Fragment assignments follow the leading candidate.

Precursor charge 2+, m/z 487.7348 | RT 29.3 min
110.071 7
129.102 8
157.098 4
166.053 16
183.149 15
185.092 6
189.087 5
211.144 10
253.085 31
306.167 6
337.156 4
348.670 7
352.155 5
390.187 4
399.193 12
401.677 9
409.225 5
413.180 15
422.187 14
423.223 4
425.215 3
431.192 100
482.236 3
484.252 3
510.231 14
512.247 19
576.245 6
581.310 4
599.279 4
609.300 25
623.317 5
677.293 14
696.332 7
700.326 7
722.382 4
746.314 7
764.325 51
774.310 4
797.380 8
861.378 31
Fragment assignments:
mz,ion
431.192,y8(2+)
764.325,y7
253.085,y2
861.378,y8
609.300,int PSTSHV
512.247,y5-CH4SO
166.053,y1
413.180,int STSH
183.149,a2
510.231,int PSTSH
422.187,y8-H2O(2+)
677.293,y6
399.193,y8-CH4SO(2+)
211.144,b2
797.380,y8-CH4SO
110.071,H immonium
746.314,y7-H2O
700.326,y7-CH4SO
576.245,y5
185.092,int PS
189.087,y2-CH4SO
352.155,y3
623.317,b6
157.098,int PS-CO
722.382,b7
425.215,y4-CH4SO
Peptide matches:
- LPSTSHVSM(+15.99)	99%
Modifications: oxidation on M9 | Chemical formula: C40H67N11O15S | Calculated mass: 973.4539 Da | Intensity explained: 86% | Bonds covered: 7 of 8 | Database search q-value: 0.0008 | Protein match: T-cell immunoglobulin and mucin domain-containing protein 4 (TIMD4, Q96H15) | Protein positions: 260-268

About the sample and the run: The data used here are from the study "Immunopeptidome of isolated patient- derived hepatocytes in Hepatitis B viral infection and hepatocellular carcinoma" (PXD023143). Sample source (organism): Homo sapiens. Protease: none. Precursors were fragmented using HCD; instrument: Orbitrap Fusion Lumos.